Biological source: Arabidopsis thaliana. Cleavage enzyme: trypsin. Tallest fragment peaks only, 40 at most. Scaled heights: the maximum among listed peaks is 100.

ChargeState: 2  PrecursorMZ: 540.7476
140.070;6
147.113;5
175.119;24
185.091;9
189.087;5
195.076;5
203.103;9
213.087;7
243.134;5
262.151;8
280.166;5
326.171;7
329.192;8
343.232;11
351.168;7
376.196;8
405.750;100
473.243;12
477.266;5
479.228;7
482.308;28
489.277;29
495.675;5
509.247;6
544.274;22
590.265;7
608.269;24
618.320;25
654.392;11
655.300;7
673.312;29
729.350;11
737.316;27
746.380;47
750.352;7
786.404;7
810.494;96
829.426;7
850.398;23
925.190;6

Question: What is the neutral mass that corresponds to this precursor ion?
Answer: 1079.481 Da, found by subtracting 1.00728 from the m/z and multiplying the difference by 2.

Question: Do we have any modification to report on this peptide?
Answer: Yes, this peptide carries oxidation on M8.

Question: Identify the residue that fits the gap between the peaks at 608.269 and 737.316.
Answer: Observed 129.047, residue mass 129.043, matched to glutamate (E).

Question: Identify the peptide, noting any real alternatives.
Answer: {"ETLEEQGM(+15.99)K": "high, 99%"}

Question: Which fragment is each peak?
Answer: 147.113 -> y1; 203.103 -> a2; 213.087 -> b2-H2O; 326.171 -> b3-H2O; 351.168 -> y3; 479.228 -> y4; 544.274 -> y5-CH4SO; 590.265 -> y5-H2O; 608.269 -> y5; 673.312 -> y6-CH4SO; 737.316 -> y6; 786.404 -> y7-CH4SO; 850.398 -> y7